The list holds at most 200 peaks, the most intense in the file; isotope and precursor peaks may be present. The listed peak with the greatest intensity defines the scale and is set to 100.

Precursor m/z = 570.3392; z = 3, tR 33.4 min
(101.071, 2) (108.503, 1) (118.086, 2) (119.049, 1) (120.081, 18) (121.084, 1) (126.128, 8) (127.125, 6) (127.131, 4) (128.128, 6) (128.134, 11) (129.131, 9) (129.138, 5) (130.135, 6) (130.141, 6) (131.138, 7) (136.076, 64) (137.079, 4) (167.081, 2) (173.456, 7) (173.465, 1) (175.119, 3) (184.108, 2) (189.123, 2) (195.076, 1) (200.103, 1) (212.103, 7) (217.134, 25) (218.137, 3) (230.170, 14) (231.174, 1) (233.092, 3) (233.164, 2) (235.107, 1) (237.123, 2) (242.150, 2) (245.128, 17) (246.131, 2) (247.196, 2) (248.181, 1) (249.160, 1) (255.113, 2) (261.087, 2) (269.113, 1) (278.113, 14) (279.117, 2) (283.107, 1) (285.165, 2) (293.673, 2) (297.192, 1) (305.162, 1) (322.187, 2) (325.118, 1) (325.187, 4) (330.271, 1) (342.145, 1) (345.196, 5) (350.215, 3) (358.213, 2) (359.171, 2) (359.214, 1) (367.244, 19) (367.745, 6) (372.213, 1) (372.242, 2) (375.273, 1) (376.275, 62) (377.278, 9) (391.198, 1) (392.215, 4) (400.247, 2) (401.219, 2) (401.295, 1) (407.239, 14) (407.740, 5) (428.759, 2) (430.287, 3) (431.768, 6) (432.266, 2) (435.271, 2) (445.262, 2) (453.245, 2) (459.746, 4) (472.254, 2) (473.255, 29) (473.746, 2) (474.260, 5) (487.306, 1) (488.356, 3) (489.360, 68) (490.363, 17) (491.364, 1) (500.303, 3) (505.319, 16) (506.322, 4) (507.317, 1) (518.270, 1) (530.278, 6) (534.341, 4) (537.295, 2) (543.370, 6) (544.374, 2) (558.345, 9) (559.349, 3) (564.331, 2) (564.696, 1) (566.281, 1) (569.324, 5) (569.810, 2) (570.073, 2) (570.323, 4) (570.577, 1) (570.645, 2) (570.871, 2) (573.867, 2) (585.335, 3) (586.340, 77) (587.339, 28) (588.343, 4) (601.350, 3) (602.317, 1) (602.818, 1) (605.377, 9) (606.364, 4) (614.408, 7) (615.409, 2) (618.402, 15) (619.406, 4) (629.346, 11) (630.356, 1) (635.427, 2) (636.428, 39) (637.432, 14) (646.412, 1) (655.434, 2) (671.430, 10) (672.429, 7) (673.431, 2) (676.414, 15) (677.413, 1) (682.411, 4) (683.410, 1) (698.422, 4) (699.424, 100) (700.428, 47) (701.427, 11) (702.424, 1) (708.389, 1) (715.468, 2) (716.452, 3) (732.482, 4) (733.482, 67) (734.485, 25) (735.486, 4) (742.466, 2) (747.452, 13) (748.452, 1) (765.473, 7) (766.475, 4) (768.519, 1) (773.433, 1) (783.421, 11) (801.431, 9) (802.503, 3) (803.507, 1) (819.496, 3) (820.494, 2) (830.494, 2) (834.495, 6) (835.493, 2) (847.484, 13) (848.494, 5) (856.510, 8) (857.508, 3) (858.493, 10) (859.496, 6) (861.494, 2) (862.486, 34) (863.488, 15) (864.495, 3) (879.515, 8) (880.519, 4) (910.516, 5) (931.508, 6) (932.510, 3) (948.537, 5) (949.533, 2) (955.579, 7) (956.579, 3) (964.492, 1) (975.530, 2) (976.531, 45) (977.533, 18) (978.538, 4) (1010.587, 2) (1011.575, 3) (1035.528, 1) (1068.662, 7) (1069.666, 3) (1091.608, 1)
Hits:
1. [TMT6plex]-DQLLYNPFLK[TMT6plex] (confidence 99%)
PTMs: a TMT 6/10/11-plex tag on the N-terminus and a TMT 6/10/11-plex tag on K10; Elemental formula: C76[13C]8H131N15[15N]2O20; Calculated mass: 1707.9965 Da; Cleavages seen: 9 of 9; Protein match: Polypeptide N-acetylgalactosaminyltransferase 3 (GALNT3, Q14435); Observed mass: 1707.996 Da
Fragment annotation: imm Q at 101.071 | imm F at 120.081 | imm F M+1 at 121.084 | reporter ion at 126.128 | reporter ion at 127.125 | reporter ion at 127.131 | reporter ion at 128.128 | reporter ion at 128.134 | reporter ion at 129.131 | reporter ion at 129.138 | reporter ion at 130.135 | reporter ion at 130.141 | reporter ion at 131.138 | imm Y at 136.076 | imm Y M+1 at 137.079 | internal NP-CO at 184.108 | internal NP at 212.103 | internal PF-CO at 217.134 | internal PF-CO M+1 at 218.137 | intact tag at 230.170 | intact tag M+1 at 231.174 | internal QL at 242.150 | internal PF at 245.128 | internal PF M+1 at 246.131 | internal YN at 278.113 | internal YN M+1 at 279.117 | b1 at 345.196 | internal PFL at 358.213 | internal NPF at 359.171 | y4 2+ at 367.244 | y4 2+ M+1 at 367.745 | y1 at 376.275 | y1 M+1 at 377.278 | internal LYN at 391.198 | a2 at 445.262 | internal NPFL at 472.254 | b2 at 473.255 | b2 M+1 at 474.260 | y2 at 489.360 | y2 M+1 at 490.363 | y2 M+2 at 491.364 | a3 at 558.345 | a3 M+1 at 559.349 | parent-H2O 3+ at 564.331 | b3 at 586.340 | b3 M+1 at 587.339 | b3 M+2 at 588.343 | y3 at 636.428 | y3 M+1 at 637.432 | a4 at 671.430 | a4 M+1 at 672.429 | a4 M+2 at 673.431 | b4 at 699.424 | b4 M+1 at 700.428 | b4 M+2 at 701.427 | b4 M+3 at 702.424 | y4-H2O at 715.468 | y4-NH3 at 716.452 | y4 at 733.482 | y4 M+1 at 734.485 | y4 M+2 at 735.486 | y5-NH3 at 830.494 | a5 at 834.495 | a5 M+1 at 835.493 | b5 at 862.486 | b5 M+1 at 863.488 | b5 M+2 at 864.495 | a6 at 948.537 | a6 M+1 at 949.533 | b6 at 976.531 | b6 M+1 at 977.533 | b6 M+2 at 978.538 | y6 at 1010.587
Probable co-eluting peptide: [TMT6plex]-NEGVATYAAAVLFR, charge 3, m/z 570.98; its peaks: y1 at 175.119 | y2 at 322.187 | y3 at 435.271 | b3 at 530.278 | y4 at 534.341 | y5 at 605.377 | b4 at 629.346 | y6 at 676.414 | y7 at 747.452 | b6 at 801.431 | y8 at 910.516 | b7 at 964.492 | b8 at 1035.528

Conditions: Species of origin: Homo sapiens. Sample conditions: material: sperm from semen; clinical group: normal. Digested with trypsin. The instrument was Orbitrap Fusion, and the fragmentation method was HCD.